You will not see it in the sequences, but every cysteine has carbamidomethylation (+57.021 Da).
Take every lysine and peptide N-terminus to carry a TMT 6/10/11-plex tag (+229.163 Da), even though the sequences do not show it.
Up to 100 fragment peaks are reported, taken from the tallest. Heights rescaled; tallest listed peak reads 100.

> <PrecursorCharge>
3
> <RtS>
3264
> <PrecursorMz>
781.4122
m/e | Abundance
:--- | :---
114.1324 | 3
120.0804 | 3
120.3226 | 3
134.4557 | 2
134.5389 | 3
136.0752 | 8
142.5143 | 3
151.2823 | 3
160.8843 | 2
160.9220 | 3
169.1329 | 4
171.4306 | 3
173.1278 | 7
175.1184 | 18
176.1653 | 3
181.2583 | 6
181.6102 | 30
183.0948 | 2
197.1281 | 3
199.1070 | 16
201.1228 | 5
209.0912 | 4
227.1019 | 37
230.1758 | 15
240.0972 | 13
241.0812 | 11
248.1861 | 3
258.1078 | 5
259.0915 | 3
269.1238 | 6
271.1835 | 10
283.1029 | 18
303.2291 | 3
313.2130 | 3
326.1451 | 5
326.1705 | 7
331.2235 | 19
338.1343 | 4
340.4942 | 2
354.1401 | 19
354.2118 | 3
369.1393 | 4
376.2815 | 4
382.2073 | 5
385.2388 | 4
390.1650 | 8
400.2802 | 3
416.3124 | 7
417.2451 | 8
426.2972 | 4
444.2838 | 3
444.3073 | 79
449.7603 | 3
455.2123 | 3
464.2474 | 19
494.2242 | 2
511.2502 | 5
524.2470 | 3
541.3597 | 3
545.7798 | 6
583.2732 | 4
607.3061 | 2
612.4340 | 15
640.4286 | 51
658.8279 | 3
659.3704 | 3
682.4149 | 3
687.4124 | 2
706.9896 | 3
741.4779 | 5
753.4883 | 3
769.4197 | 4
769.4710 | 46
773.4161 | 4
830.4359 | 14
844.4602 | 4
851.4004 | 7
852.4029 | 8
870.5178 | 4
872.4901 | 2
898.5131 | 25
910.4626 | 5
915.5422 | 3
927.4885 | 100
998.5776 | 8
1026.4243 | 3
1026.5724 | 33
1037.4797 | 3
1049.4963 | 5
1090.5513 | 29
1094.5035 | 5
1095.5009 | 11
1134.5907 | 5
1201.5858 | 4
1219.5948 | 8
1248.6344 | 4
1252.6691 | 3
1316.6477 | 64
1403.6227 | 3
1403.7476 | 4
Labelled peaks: 175.1184 [y1], 417.2451 [y3], 659.3704 [y5], 773.4161 [y6], 830.4359 [y7], 927.4885 [y8], 464.2474 [y8^2+], 1090.5513 [y9], 545.7798 [y9^2+], 1219.5948 [y10], 1316.6477 [y11], 658.8279 [y11^2+], 331.2235 [b1], 444.3073 [b2], 541.3597 [b3], 640.4286 [b4], 769.4710 [b5], 898.5131 [b6], 1026.5724 [b7], 1252.6691 [b9], 910.4626 [y8-NH3], 1201.5858 [y10-H2O], 426.2972 [b2-H2O], 416.3124 [a2], 870.5178 [a6], 998.5776 [a7], 169.1329 [int(PV-CO)], 197.1281 [int(PV)], 199.1070 [int(PE-CO)], 209.0912 [int(PE-H2O)], 227.1019 [int(PE)], 240.0972 [int(EQ-H2O)], 241.0812 [int(EE-H2O)], 258.1078 [int(EQ)], 259.0915 [int(EE)], 269.1238 [int(PGN)], 326.1705 [int(PVE)], 382.2073 [int(PGNL)], 390.1650 [int(PEY)], 455.2123 [int(PVEE)], 511.2502 [int(PGNLE)], 583.2732 [int(PVEEQ)], 136.0752 [immonium Y]
Peptide candidates:
* TIPVEEQPEYPGNLELER | 99%
Matched intensity: 70%; Bonds covered: 15 of 17; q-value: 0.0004; Protein's organism: Escherichia coli

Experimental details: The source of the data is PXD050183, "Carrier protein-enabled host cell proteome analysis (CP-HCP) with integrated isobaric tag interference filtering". Sampled organism(s): Escherichia coli. Sample details: strain: DH5-alpha; material: cell lysate digest; medium: LB broth. Proteins were proteolysed with trypsin. Instrument = Orbitrap Fusion; fragmentation = HCD.